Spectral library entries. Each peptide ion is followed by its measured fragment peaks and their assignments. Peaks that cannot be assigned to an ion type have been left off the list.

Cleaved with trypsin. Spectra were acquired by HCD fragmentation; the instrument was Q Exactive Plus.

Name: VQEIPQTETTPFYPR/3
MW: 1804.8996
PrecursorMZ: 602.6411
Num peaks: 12
101.071 22 Imm-Q
102.055 26 Imm-E
120.081 87 Imm-F
136.076 100 Imm-Y
175.120 49 y1
200.139 27 a2
228.134 85 b2
272.174 26 y2
357.176 59 b3
679.355 96 y5
780.398 24 y6
881.455 37 y7
Estimated confidence: firm, 99%